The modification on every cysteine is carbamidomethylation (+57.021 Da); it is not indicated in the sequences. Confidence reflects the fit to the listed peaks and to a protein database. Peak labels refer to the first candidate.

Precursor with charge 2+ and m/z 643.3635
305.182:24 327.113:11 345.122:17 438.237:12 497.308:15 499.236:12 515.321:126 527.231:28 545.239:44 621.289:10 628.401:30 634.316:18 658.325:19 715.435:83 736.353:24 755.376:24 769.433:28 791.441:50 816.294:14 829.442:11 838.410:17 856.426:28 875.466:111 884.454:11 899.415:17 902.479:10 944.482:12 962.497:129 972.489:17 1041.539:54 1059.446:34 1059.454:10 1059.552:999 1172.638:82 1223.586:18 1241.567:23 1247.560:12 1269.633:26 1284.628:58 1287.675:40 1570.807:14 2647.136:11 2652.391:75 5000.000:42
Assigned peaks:
305.182,y3 +TGK
515.321,y5 +PL
628.401,y6 +L
715.435,y7 +S
875.466,y8 +C
438.237,y8 2+
962.497,y9 +S
1059.552,y10 +P
1172.638,y11 +L
658.325,b6
497.308,y5-H2O
944.482,y9-H2O
1041.539,y10-H2O
327.113,int PSC-H2O
345.122,int PSC
545.239,int PSCSL
Best match: ILPSCSLPLTGK
Estimated probability: 99%
Calculated mass: 1284.7112 Da | Mass error: +1.0 ppm | Backbone bonds with an ion: 8 of 11 | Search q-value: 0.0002 | Measured neutral mass: 1284.712 Da | Order not fixed by the main ion series: P8-L9, T10-K12

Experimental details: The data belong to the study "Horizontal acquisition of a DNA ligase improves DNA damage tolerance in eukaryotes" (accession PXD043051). The sample was obtained from Adineta vaga. Sample conditions: material: whole animal soluble protein extract. Digested with trypsin. The instrument used was timsTOF Pro.